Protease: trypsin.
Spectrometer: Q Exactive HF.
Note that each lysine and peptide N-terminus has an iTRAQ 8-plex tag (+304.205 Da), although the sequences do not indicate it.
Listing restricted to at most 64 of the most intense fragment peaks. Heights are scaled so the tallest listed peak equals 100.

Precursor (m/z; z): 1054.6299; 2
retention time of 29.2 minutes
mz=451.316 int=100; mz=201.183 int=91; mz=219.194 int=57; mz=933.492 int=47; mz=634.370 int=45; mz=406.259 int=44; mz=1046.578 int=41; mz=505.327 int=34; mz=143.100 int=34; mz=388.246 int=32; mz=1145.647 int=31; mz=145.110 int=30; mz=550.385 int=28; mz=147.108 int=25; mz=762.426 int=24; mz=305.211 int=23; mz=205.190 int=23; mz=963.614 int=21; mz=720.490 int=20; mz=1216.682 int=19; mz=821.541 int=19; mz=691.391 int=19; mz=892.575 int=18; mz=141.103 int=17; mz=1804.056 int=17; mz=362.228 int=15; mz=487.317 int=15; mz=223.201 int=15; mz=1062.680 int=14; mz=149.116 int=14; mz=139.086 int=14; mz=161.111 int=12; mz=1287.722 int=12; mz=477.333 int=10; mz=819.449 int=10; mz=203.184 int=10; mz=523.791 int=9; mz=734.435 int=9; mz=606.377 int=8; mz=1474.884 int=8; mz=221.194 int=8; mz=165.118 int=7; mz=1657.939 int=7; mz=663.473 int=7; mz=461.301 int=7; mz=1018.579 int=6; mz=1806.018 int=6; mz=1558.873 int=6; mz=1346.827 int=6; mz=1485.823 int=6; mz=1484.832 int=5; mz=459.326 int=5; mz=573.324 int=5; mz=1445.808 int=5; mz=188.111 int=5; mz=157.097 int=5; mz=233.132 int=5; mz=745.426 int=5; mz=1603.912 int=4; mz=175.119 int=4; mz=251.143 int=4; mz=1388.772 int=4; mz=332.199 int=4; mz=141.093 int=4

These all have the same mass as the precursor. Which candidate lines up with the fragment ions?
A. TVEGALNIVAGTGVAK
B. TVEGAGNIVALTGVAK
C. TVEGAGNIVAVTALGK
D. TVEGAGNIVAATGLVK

The peptide is TVEGAGNIVAATGLVK (D). In terms of matched b and y ions, the counts are 10 for A, 18 for B, 18 for C and 24 for D.

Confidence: 99%
Labelled peaks:
ion	m/z
y1	451.316
b7	933.492
b3	634.370
b1	406.259
b8	1046.578
b2	505.327
b9	1145.647
y2	550.385
b5	762.426
tag ion	305.211
y7	963.614
y4	720.490
b10	1216.682
y5	821.541
b4	691.391
y6	892.575
b2-H2O	487.317
y8	1062.680
b11	1287.722
a2	477.333
b6	819.449
a5	734.435
a3	606.377
y13	1474.884
b15	1657.939
y3	663.473
a8	1018.579
b14	1558.873
y11	1346.827
b12	1388.772